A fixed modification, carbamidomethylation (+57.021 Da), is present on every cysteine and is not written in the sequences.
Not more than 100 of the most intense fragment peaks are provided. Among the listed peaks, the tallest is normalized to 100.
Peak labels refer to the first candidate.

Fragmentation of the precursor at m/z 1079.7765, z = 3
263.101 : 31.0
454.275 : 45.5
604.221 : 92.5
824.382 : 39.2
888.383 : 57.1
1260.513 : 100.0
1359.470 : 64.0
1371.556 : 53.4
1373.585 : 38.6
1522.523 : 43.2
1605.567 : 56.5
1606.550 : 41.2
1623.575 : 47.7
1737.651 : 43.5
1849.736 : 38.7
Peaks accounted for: 454.275 [y4], 888.383 [y8], 1260.513 [y11 +DQE], 604.221 [b5], 1359.470 [b12], 1522.523 [b13 +Y], 1623.575 [b14 +T], 1849.736 [b16 +LL], 824.382 [y8-CH4SO], 1371.556 [y12-NH3], 1605.567 [b14-H2O], 1606.550 [b14-NH3], 263.101 [int. FD]
Shortlist:
1. [Gln->pyro-Glu]-QEFDTMEDHAGDYTLLQDQEGDM[Oxidation]DHGLK - 90%
Modifications: cyclisation to pyroglutamate on the N-terminus and oxidation on M23
Molecular formula: C135H197N35O54S2
Calculated mass: 3236.3187 Da
Precursor mass error: -3.4 ppm
Explained intensity: 90%
Backbone bonds with an ion: 8 of 27
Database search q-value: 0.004
Protein: Microtubule-associated protein tau (Mapt, P10637)
Residues: 6-33
Species: Mus musculus
Stretches of unproven order: Q1-T5, M6-D12, D18-E20, G21-D24, H25-K28

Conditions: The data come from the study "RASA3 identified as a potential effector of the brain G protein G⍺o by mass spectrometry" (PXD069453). The sample originates from Mus musculus. The sample: material: whole brain lysate immunoprecipitate; treatment: anti-Gαo IP, GTPγS; dose: 100 µM nucleotide; extract: gel plug in-gel tryptic digest. Cleaved with trypsin. Mass spectrometer used: Q Exactive Plus.